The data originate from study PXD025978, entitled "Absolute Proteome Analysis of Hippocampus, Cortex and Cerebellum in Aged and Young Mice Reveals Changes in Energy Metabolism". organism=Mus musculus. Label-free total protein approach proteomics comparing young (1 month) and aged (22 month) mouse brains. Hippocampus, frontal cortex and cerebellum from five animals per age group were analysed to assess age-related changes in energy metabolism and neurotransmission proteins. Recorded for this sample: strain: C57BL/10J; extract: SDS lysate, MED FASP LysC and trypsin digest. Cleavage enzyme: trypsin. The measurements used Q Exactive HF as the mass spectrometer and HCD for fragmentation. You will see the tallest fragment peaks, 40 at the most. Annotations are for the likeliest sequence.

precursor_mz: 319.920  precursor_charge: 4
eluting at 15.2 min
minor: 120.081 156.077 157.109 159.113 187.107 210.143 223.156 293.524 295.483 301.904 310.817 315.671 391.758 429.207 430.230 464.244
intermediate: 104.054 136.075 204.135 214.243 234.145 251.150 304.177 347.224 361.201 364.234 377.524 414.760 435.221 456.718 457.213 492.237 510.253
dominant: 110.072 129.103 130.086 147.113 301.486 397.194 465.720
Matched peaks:
y1: 147.11
y2: 234.15
y3: 347.22
b2: 304.18
b3: 435.22
b6++: 397.19
b7++: 465.72
b7+++: 310.82
b9+++: 377.52
y1-H2O: 129.10
y1-NH3: 130.09
b7-H2O++: 456.72
b7-NH3++: 457.21
int(HL-CO): 223.16
int(HL): 251.15
M immonium: 104.05
H immonium: 110.07
F immonium: 120.08
Best match: RFMRSDHLSK
Estimated confidence: high
Elemental formula: C54H89N19O15S
Monoisotopic mass: 1275.6506 Da
Share of listed intensity explained: 67%
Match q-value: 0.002
Order taken from the database: R1-F2, R4-D6